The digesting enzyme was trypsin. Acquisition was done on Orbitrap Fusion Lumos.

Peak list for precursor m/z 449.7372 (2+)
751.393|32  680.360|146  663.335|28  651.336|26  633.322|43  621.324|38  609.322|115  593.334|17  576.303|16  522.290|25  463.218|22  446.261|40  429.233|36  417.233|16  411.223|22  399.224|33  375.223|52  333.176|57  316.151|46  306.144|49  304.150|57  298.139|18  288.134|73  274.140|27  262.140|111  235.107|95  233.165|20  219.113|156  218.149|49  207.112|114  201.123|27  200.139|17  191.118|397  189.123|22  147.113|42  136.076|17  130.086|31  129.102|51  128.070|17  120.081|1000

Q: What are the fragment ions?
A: y(1) at 147.113 | y(2) at 218.149 | y(3) at 333.176 | y(5) at 593.334 | y(6) at 680.360 | y(7) at 751.393 | b(2) at 219.113 | b(3) at 306.144 | y(1)-H2O at 129.102 | y(1)-NH3 at 130.086 | y(2)-H2O at 200.139 | y(2)-NH3 at 201.123 | y(3)-NH3 at 316.151 | y(4)-NH3 at 463.218 | y(5)-NH3 at 576.303 | y(6)-NH3 at 663.335 | b(3)-H2O at 288.134 | a(2) at 191.118 | imm F at 120.081

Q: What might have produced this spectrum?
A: FASLFDAK
Confidence in the match: 99%

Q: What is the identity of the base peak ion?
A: The m/z 120.081 peak is imm F, meaning the immonium ion of phenylalanine.

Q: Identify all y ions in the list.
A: y1, y2, y3, y5, y6 and y7.

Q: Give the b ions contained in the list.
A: b2 and b3.

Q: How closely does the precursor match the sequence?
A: Using the theoretical m/z of 449.7371, one obtains an error of +0.3 ppm.